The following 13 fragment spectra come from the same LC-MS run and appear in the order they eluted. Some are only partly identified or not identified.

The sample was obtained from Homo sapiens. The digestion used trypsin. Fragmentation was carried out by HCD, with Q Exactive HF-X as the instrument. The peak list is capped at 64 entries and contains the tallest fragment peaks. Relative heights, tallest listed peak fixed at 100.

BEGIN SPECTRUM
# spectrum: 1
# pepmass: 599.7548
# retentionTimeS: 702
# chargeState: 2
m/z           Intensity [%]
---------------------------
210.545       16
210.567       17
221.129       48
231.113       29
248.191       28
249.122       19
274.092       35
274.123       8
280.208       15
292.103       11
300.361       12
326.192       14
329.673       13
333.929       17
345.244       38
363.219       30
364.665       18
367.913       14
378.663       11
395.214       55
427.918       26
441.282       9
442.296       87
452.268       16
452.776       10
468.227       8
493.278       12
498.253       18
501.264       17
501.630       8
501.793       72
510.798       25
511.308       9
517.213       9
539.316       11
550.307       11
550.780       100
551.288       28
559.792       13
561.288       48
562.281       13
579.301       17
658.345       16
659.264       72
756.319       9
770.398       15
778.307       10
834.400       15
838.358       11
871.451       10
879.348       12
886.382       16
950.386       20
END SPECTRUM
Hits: {"FTATM(+15.99)ST(+79.97)PDK(+4.03)": 0.30, "FTAT(+79.97)M(+15.99)STPDK(+4.03)": 0.20, "FTATM(+15.99)S(+79.97)TPDK(+4.03)": 0.20}
Measured neutral mass: 1197.495 Da
Explained peaks, taking the likeliest candidate:
| m/z | ion |
|---|---|
| 221.13 | a2 |
| 363.22 | y3 |
| 231.11 | b2-H2O |
| 950.39 | y8 |
| 249.12 | b2 |
| 886.38 | y8-CH4SO |
| 879.35 | y7 |
| 778.31 | y6 |
| 517.21 | y9-H2O++ |

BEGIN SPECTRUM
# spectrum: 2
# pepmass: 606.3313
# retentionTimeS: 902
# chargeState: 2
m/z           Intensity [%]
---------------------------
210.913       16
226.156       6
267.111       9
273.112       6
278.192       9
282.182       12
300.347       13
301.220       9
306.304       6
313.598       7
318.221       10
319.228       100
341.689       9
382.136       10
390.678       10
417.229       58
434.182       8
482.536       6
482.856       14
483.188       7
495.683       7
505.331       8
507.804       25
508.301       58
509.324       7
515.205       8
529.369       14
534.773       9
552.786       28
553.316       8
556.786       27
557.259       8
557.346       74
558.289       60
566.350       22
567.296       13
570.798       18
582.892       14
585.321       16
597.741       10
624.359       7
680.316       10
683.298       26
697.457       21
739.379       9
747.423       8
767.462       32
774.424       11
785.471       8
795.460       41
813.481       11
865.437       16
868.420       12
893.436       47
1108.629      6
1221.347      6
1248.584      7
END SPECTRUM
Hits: {"AR(+6.02)GGS(+79.97)PAPLPAK(+4.03)": 0.65}
Measured neutral mass: 1210.648 Da
Explained peaks:
| m/z | ion |
|---|---|
| 319.23 | y3 |
| 557.35 | parent-H3PO4++ |
| 417.23 | b5-H3PO4 |
| 893.44 | b9 |
| 795.46 | b9-H3PO4 |
| 683.30 | b7 |
| 697.46 | y7 |
| 585.32 | b7-H3PO4 |
| 865.44 | a9 |
| 529.37 | y5 |
| 282.18 | int APL |
| 390.68 | b8++ |
| 341.69 | b8-H3PO4++ |
| 301.22 | y3-H2O |
| 515.21 | b5 |

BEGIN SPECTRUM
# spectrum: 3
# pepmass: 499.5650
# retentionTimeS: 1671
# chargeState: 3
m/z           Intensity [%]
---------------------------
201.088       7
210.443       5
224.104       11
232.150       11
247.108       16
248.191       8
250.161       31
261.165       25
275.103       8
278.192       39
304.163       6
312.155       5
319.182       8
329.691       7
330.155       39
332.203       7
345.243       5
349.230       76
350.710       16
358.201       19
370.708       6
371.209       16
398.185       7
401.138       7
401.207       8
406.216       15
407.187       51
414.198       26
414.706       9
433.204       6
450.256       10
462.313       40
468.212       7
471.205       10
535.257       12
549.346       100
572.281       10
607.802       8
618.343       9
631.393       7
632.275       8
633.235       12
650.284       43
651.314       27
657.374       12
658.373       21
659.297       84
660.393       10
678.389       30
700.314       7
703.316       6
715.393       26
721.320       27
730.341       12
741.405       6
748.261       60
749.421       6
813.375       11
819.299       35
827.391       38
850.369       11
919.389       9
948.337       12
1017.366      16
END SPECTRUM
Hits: {"R(+6.02)SS(+79.97)SEDAESLAPR(+6.02)": 0.60, "R(+6.02)SSS(+79.97)EDAESLAPR(+6.02)": 0.25, "R(+6.02)S(+79.97)SSEDAESLAPR(+6.02)": 0.10}
Measured neutral mass: 1495.673 Da
Explained peaks, taking the likeliest candidate:
| m/z | ion |
|---|---|
| 549.35 | y5 |
| 349.23 | y3 |
| 748.26 | b6 |
| 650.28 | b6-H3PO4 |
| 462.31 | y4 |
| 278.19 | y2 |
| 819.30 | b7 |
| 250.16 | b2 |
| 678.39 | y6 |
| 721.32 | b7-H3PO4 |
| 261.17 | y2-NH3 |
| 1017.37 | b9-H2O |
| 406.22 | b4-H3PO4 |
| 948.34 | b8 |
| 633.24 | b5 |
| 535.26 | b5-H3PO4 |
| 232.15 | b2-H2O |
| 850.37 | b8-H3PO4 |
| 319.18 | b3-H3PO4 |
| 401.21 | int AESL |
| 332.20 | y3-NH3 |
| 201.09 | int AE |
| 749.42 | y7 |

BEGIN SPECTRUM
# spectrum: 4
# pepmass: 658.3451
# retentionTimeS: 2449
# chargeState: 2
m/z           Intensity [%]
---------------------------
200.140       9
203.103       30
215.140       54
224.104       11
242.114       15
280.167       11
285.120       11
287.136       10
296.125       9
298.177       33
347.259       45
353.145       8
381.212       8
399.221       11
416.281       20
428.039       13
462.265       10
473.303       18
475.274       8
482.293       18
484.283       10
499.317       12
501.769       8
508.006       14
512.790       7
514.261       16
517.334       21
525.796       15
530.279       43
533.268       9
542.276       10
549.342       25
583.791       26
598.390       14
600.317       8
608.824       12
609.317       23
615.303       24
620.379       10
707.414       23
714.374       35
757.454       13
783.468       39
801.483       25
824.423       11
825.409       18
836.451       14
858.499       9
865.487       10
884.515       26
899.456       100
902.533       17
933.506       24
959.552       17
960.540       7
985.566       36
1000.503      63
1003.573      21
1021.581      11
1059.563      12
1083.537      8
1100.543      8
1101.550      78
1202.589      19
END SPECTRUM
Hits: {"LTTTGQVTS(+79.97)PVK(+4.03)": 0.98}
Share of listed intensity explained: 51%
Measured neutral mass: 1314.676 Da
Order not fixed by the main ion series: G5-Q6, P10-K12
Explained peaks:
| m/z | ion |
|---|---|
| 899.46 | y8 |
| 1101.55 | y10 |
| 1000.50 | y9 |
| 215.14 | b2 |
| 347.26 | y3 |
| 714.37 | y6 |
| 298.18 | b3-H2O |
| 203.10 | int TT |
| 801.48 | y8-H3PO4 |
| 615.30 | y5 |
| 517.33 | y5-H3PO4 |
| 1003.57 | y10-H3PO4 |
| 416.28 | y4-H3PO4 |
| 1202.59 | y11 |
| 825.41 | y7-NH3 |
| 902.53 | y9-H3PO4 |
| 514.26 | y4 |
| 399.22 | b4-H2O |
| 824.42 | y7-H2O |
| 542.28 | y10-H2O++ |
| 287.14 | int TGQ |
| 1083.54 | y10-H2O |

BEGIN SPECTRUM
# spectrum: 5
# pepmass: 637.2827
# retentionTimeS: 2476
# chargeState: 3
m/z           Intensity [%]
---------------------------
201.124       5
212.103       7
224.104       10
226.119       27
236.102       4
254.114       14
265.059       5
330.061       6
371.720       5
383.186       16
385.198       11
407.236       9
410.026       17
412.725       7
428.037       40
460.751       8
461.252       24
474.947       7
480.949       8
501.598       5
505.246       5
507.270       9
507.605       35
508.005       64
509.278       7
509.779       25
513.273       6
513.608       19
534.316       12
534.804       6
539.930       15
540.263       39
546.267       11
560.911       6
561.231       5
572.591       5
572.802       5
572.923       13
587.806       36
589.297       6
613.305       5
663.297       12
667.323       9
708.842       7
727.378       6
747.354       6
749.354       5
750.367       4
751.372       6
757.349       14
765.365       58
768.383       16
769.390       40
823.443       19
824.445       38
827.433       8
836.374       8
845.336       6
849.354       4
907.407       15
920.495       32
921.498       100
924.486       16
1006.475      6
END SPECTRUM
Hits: {"ASAPS(+79.97)PNAQVAC(+57.02)DHC(+57.02)LK(+4.03)": 0.45, "AS(+79.97)APSPNAQVAC(+57.02)DHC(+57.02)LK(+4.03)": 0.25}
Measured neutral mass: 1908.826 Da
Explained peaks, taking the likeliest candidate:
| m/z | ion |
|---|---|
| 907.41 | y7 |
| 836.37 | y6 |
| 212.10 | b3-H2O |
| 708.84 | y12++ |
| 1006.48 | y8 |
| 560.91 | y14+++ |

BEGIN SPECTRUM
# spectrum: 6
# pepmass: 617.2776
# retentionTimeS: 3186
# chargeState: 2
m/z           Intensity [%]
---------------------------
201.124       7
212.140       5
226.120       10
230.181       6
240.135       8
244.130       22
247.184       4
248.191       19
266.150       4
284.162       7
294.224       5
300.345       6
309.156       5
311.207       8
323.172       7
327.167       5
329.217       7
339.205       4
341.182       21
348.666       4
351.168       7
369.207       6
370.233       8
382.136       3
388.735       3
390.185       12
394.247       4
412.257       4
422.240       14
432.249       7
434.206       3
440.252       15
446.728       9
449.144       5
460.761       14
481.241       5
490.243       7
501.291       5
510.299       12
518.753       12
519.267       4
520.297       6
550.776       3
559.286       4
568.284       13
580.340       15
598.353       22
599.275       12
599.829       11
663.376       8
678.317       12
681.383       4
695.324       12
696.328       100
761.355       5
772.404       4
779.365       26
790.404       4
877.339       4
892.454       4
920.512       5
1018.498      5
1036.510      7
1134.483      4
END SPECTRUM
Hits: {"VGSLT(+79.97)PPSS(+79.97)PK(+4.03)": 0.85, "VGSLT(+79.97)PPS(+79.97)SPK(+4.03)": 0.10}
Share of listed intensity explained: 55%
Measured neutral mass: 1232.541 Da
Order not fixed by the main ion series: G2-S3, P7-S9, P10-K11
Explained peaks, taking the likeliest candidate:
| m/z | ion |
|---|---|
| 696.33 | y6 |
| 779.37 | y7-H3PO4 |
| 598.35 | y6-H3PO4 |
| 244.13 | b3 |
| 248.19 | y2 |
| 440.25 | b5-H3PO4 |
| 568.28 | parent-H3PO4++ |
| 518.75 | y10-H3PO4++ |
| 678.32 | y6-H2O |
| 390.19 | y7-H3PO4++ |
| 599.28 | y5 |
| 226.12 | b3-H2O |
| 446.73 | y8-H3PO4++ |
| 1036.51 | y10-H3PO4 |
| 201.12 | int SL |
| 490.24 | y9-H3PO4++ |
| 230.18 | y2-H2O |
| 449.14 | int PPSS(+79.97) |
| 892.45 | y8-H3PO4 |
| 339.21 | b4-H2O |
| 877.34 | y7 |
| 348.67 | y6++ |
| 1134.48 | y10 |
| 382.14 | int SLT(+79.97) |

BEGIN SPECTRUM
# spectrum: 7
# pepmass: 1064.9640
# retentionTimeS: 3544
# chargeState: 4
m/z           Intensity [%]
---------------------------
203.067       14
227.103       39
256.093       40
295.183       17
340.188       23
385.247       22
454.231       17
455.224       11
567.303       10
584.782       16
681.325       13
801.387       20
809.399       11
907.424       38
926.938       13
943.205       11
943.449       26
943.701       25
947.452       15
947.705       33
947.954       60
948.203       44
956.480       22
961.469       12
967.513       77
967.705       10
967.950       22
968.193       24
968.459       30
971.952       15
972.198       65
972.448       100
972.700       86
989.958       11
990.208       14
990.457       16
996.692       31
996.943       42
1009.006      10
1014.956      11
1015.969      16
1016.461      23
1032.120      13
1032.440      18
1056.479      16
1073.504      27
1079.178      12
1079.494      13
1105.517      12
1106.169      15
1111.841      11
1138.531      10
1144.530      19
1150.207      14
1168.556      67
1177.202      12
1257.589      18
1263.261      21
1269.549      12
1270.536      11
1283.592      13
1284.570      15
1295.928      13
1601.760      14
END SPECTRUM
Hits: {"DSAPELNVS(+79.97)S(+79.97)SETEEDK(+4.03)EEAK(+4.03)PDGEK(+4.03)DPDFNQSNGGTK(+4.03)": 0.15, "DSAPELNVS(+79.97)SS(+79.97)ETEEDK(+4.03)EEAK(+4.03)PDGEK(+4.03)DPDFNQSNGGTK(+4.03)": 0.15, "DSAPELNVSS(+79.97)S(+79.97)ETEEDK(+4.03)EEAK(+4.03)PDGEK(+4.03)DPDFNQSNGGTK(+4.03)": 0.05, "DSAPELNVS(+79.97)SSET(+79.97)EEDK(+4.03)EEAK(+4.03)PDGEK(+4.03)DPDFNQSNGGTK(+4.03)": 0.05}
Measured neutral mass: 4255.827 Da
Explained peaks, taking the likeliest candidate:
| m/z | ion |
|---|---|
| 1168.56 | y11 |
| 996.94 | y35++++ M+1 |
| 256.09 | b3-H2O |
| 907.42 | y17++ |
| 996.69 | y35++++ |
| 956.48 | y9 |
| 801.39 | y15++ |
| 584.78 | y11++ |
| 203.07 | b2 |
| 1601.76 | y15 |
| 1283.59 | y12 |
| 809.40 | y8 |
| 567.30 | y6 |
| 1009.01 | y19++ |

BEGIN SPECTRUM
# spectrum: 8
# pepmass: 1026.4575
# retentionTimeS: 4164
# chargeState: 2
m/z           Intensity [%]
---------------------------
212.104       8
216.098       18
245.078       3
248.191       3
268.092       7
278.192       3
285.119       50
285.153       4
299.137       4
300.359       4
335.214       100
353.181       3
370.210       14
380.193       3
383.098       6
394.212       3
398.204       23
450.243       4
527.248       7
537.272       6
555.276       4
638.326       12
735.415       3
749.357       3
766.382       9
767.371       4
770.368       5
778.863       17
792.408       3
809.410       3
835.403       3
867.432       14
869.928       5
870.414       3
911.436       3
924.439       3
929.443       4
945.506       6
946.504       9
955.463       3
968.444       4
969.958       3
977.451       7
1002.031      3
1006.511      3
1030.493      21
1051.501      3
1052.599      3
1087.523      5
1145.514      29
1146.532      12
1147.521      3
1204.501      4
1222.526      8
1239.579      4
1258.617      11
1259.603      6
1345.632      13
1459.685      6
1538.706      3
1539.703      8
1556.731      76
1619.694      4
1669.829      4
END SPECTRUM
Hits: {"SQS(+79.97)LPNSLDYTQTSDPGR(+6.02)": 0.98}
Share of listed intensity explained: 77%
Measured neutral mass: 2050.900 Da
Order not fixed by the main ion series: S1-Q2, P16-R18
Explained peaks:
| m/z | ion |
|---|---|
| 335.21 | y3 |
| 1556.73 | y14 |
| 285.12 | b3-H3PO4 |
| 1145.51 | y10 |
| 398.20 | b4-H3PO4 |
| 1030.49 | y9 |
| 216.10 | b2 |
| 778.86 | y14++ |
| 867.43 | y8 |
| 1345.63 | y12 |
| 638.33 | y6 |
| 1258.62 | y11 |
| 766.38 | y7 |
| 212.10 | int PN |
| 1539.70 | y14-NH3 |
| 527.25 | int PNSLD |
| 977.45 | parent-H3PO4++ |
| 537.27 | y5 |
| 1459.69 | y13 |
| 383.10 | b3 |
| 770.37 | y14-NH3++ |
| 869.93 | y16-H3PO4++ |
| 1087.52 | b10-H3PO4 |
| 450.24 | y4 |
| 1669.83 | y15 |
| 299.14 | int PNS |
| 1619.69 | b15-H3PO4 |
| 924.44 | b9-H3PO4 |
| 749.36 | y7-NH3 |
| 835.40 | y15++ |
| 1538.71 | y14-H2O |
| 809.41 | b8-H3PO4 |

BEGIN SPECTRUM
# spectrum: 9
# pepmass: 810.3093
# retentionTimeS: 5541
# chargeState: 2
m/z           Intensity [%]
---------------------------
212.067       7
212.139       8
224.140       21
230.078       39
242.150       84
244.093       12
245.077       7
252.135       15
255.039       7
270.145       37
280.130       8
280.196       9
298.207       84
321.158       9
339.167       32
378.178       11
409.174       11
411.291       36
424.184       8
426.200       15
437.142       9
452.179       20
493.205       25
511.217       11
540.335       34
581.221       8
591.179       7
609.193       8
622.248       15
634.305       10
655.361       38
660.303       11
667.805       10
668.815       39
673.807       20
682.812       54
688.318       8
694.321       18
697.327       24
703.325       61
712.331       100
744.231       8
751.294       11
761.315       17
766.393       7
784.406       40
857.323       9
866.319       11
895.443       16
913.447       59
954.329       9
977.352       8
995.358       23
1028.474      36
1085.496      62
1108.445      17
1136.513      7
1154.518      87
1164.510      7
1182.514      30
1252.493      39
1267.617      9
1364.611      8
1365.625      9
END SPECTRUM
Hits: {"S(+79.97)SLS(+79.97)GDEEDELFK(+4.03)": 0.70, "SS(+79.97)LS(+79.97)GDEEDELFK(+4.03)": 0.25}
Measured neutral mass: 1618.604 Da
Explained peaks, taking the likeliest candidate:
| m/z | ion |
|---|---|
| 1154.52 | y10-H3PO4 |
| 298.21 | y2 |
| 1085.50 | y9 |
| 913.45 | y7 |
| 784.41 | y6 |
| 1252.49 | y10 |
| 655.36 | y5 |
| 270.15 | b3-H3PO4 |
| 411.29 | y3 |
| 1028.47 | y8 |
| 540.34 | y4 |
| 761.32 | parent-H3PO4++ |
| 895.44 | y7-H2O |
| 634.31 | y11-H3PO4++ |
| 437.14 | b4-H3PO4 |
| 280.20 | y2-H2O |
| 609.19 | b6-H3PO4 |
| 766.39 | y6-H2O |
| 245.08 | int DE |
| 255.04 | b2 |

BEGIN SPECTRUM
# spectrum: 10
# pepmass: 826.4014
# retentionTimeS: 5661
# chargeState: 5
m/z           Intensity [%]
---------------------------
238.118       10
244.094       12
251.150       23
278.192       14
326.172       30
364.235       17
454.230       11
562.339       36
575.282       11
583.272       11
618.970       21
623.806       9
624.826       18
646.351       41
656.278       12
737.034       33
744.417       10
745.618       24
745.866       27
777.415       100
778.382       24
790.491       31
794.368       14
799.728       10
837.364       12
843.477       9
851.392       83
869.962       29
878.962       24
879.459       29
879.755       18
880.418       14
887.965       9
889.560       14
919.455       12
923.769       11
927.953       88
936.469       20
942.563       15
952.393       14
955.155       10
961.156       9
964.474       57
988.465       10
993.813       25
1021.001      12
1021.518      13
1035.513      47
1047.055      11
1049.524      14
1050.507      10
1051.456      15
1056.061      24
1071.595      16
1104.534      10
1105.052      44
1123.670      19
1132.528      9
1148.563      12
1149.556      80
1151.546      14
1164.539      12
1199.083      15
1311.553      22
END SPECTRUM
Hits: {"LHIAEDDGIANPLDQETSPASVPNHESS(+79.97)PHVSQALLPR(+6.02)": 0.75, "LHIAEDDGIANPLDQETSPASVPNHES(+79.97)SPHVSQALLPR(+6.02)": 0.15}
Measured neutral mass: 4126.971 Da
Explained peaks, taking the likeliest candidate:
| m/z | ion |
|---|---|
| 927.95 | y16++ |
| 851.39 | b8 |
| 1149.56 | b11 |
| 964.47 | b9 |
| 1035.51 | b10 |
| 1105.05 | y20++ |
| 562.34 | y10++ |
| 737.03 | y20+++ |
| 790.49 | y7 |
| 326.17 | int PLD |
| 879.46 | y16-H3PO4++ M+1 |
| 993.81 | y27+++ |
| 1056.06 | y20-H3PO4++ |
| 878.96 | y16-H3PO4++ |
| 251.15 | b2 |
| 618.97 | y16+++ |
| 1123.67 | y10 |
| 364.24 | b3 |
| 1199.08 | y22++ |
| 794.37 | b7 |
| 278.19 | y2 |
| 889.56 | y8 |
| 244.09 | int DQ |
| 1021.00 | y18++ |
| 1148.56 | y21++ |
| 923.77 | y25+++ |
| 454.23 | int PLDQ |
| 575.28 | b11++ |
| 583.27 | int PLDQE |
| 799.73 | y22+++ |
| 623.81 | b12++ |
| 1132.53 | b11-NH3 |

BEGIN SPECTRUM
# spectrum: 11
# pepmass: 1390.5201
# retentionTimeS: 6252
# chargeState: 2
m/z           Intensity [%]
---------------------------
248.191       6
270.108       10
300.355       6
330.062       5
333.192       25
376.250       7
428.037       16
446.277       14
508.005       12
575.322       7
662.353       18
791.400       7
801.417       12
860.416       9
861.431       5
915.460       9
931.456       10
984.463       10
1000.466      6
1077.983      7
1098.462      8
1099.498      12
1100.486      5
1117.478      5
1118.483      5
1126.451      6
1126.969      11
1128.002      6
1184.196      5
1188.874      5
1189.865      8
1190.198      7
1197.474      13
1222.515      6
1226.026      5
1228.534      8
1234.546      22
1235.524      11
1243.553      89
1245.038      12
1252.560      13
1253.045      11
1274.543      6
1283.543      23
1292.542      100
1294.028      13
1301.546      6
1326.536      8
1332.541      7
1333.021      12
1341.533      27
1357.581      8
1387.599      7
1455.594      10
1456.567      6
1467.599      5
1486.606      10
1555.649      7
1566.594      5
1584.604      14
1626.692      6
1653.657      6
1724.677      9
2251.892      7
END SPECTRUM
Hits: {"SEDSLLRNS(+79.97)DEEES(+79.97)AS(+79.97)ESELWK": 0.90}
Share of listed intensity explained: 32%
Measured neutral mass: 2779.026 Da
Order not fixed by the main ion series: S1-R7, S9-D10, S14-S16, W21-K22
Explained peaks:
| m/z | ion |
|---|---|
| 1341.53 | parent-H3PO4++ |
| 333.19 | y2 |
| 662.35 | y5 |
| 446.28 | y3 |
| 1584.60 | b13 |
| 1197.47 | b10 |
| 1099.50 | b10-H3PO4 |
| 801.42 | b7 |
| 1486.61 | b13-H3PO4 |
| 931.46 | y8-H3PO4 |
| 984.46 | b9-H3PO4 |
| 1724.68 | b15-H3PO4 |
| 915.46 | b8 |
| 860.42 | y7-H3PO4 |
| 1326.54 | b11 |
| 1228.53 | b11-H3PO4 |
| 1098.46 | y9-H3PO4 |
| 1357.58 | b12-H3PO4 |
| 575.32 | y4 |
| 791.40 | y6 |
| 1653.66 | b14-H3PO4 |
| 1566.59 | b13-H2O |

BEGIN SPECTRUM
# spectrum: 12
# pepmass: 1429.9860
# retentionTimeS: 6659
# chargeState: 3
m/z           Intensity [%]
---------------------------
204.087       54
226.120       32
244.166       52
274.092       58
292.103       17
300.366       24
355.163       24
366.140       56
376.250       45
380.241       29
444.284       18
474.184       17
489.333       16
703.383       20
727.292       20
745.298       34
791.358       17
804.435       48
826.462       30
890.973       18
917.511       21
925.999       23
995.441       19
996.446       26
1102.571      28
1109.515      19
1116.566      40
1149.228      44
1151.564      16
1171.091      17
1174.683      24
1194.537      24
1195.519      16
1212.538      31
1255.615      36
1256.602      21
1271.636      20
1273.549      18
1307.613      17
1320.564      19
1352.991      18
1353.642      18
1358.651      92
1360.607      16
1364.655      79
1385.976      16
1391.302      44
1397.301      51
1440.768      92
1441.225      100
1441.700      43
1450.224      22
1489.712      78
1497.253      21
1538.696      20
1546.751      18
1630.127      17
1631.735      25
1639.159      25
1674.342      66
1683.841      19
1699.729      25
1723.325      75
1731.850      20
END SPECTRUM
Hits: {"EAATQEDPEQLPELEAHGVS(+79.97)ES(+79.97)EGEER(+6.02)PVAEEEILLR(+6.02)": 0.60}
Measured neutral mass: 4286.936 Da
Explained peaks:
| m/z | ion |
|---|---|
| 1489.71 | y26-H3PO4++ |
| 1723.33 | y30-H3PO4++ |
| 1397.30 | parent-H3PO4+++ |
| 1255.62 | y22-H3PO4++ |
| 745.30 | b7 |
| 1212.54 | b11 |
| 826.46 | y14++ |
| 1174.68 | y10 |
| 355.16 | b4-H2O |
| 1194.54 | b11-H2O |
| 1538.70 | y26++ |
| 727.29 | b7-H2O |
| 890.97 | y15++ |
| 474.18 | int TQED |
| 1360.61 | y23-NH3++ |
| 1195.52 | b11-NH3 |
| 1151.56 | y20-H3PO4++ |

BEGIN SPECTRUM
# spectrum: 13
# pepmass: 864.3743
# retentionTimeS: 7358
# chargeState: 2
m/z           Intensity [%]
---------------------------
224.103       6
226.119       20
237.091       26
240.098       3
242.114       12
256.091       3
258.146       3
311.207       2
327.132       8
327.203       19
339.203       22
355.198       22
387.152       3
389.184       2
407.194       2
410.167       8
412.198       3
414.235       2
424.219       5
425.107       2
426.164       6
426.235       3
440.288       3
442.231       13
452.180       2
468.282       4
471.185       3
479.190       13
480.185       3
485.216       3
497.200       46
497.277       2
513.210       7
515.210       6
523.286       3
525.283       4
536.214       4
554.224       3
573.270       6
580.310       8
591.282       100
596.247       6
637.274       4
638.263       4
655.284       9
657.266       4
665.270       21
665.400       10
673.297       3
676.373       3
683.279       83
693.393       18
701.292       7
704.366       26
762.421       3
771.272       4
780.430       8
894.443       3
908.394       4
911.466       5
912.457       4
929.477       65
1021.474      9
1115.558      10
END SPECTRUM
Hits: {"STS(+79.97)EGAWPQLPSGLSM": 0.45, "S(+79.97)TSEGAWPQLPSGLSM": 0.30, "ST(+79.97)SEGAWPQLPSGLSM": 0.15}
Measured neutral mass: 1726.734 Da
Explained peaks, taking the likeliest candidate:
| m/z | ion |
|---|---|
| 591.28 | y6 |
| 929.48 | y9 |
| 237.09 | y2 |
| 704.37 | y7 |
| 355.20 | int LPSG |
| 339.20 | int PQL |
| 442.23 | int PSGLS |
| 242.11 | int PSG |
| 1115.56 | y10 |
| 580.31 | int PQLPSG |
| 701.29 | b7-H3PO4 |
| 573.27 | y6-H2O |
| 515.21 | b6-H3PO4 |
| 224.10 | int PSG-H2O |
| 911.47 | y9-H2O |
| 525.28 | int WPQL |
| 912.46 | y9-NH3 |
| 258.15 | int SGL |
| 523.29 | int PQLPS |
| 426.24 | int QLPS |
| 387.15 | b4-H3PO4 |
| 412.20 | int WPQ |
| 389.18 | y4-H2O |
| 407.19 | y4 |
| 425.11 | int S(+79.97)EGA |